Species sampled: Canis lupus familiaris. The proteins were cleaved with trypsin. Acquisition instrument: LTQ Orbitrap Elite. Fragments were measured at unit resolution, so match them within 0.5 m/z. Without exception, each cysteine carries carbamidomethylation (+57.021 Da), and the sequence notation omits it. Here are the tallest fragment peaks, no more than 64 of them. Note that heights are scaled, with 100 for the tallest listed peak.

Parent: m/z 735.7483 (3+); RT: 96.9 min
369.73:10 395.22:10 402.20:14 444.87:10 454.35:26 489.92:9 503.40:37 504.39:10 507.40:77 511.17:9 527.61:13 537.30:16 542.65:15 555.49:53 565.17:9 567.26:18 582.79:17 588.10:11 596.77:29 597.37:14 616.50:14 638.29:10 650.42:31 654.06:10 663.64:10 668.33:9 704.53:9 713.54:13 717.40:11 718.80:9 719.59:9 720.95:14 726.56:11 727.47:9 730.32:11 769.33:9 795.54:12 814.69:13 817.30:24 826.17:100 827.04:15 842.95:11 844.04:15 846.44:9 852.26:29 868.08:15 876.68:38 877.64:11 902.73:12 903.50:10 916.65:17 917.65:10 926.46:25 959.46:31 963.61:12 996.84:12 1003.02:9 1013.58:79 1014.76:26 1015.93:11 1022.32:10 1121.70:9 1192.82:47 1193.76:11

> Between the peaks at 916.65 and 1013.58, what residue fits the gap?
Peak-to-peak difference 96.93; matches proline (P), residue mass 97.05.

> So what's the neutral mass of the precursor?
2204.223 Da, obtained as 3 × (m/z − 1.00728).

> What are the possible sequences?
KILVTPPQEDAPSVNITNIR, probability 0.99

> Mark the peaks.
402.20 [y3], 503.40 [y4], 616.50 [y5], 916.65 [y8], 1013.58 [y9], 507.40 [y9++], 826.17 [y15++], 876.68 [y16++], 454.35 [b4], 555.49 [b5], 1121.70 [b10], 1192.82 [b11], 795.54 [b15++], 852.26 [b16++], 902.73 [b17++], 959.46 [b18++], 713.54 [y6-NH3], 588.10 [b11-H2O++], 504.39 [y4 isotope], 917.65 [y8 isotope], 1014.76 [y9 isotope], 1193.76 [b11 isotope]

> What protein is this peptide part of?
transketolase (TKT, A0A8P0P403), residues 359 to 378.

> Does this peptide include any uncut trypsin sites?
The number of missed sites is 1: after K1.